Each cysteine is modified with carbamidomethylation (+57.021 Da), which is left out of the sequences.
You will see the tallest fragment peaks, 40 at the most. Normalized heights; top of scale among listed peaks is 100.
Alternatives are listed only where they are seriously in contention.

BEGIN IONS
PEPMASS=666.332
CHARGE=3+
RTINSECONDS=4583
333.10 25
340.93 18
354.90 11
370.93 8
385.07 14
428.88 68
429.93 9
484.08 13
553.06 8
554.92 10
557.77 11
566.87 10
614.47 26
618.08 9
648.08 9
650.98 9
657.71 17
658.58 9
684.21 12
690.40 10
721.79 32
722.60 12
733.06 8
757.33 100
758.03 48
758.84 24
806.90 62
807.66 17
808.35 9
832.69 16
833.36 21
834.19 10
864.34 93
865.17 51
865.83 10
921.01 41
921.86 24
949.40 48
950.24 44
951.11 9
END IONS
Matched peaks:
333.10 y2
385.07 b4
484.08 b5
557.77 y9 2+
614.47 y16 3+
618.08 y5
657.71 y11 2+
684.21 b7
690.40 b13 2+
721.79 y12 2+
757.33 y13 2+
806.90 y14 2+
832.69 b16 2+
864.34 y7 or y15 2+
921.01 y16 2+
949.40 y17 2+
Putative IDs:
* VGLDVAEAQHLMDGLDWK, 0.99
Formula: C88H137N23O28S
Backbone bonds with an ion: 9 of 17
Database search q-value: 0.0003
Residues the ladder does not order: L3-D4, A8-Q9, H10-D13, G14-D16, W17-K18

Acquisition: The protease here was trypsin. Fragmentation method: CID. MS2 resolution: low (0.5 m/z tolerance).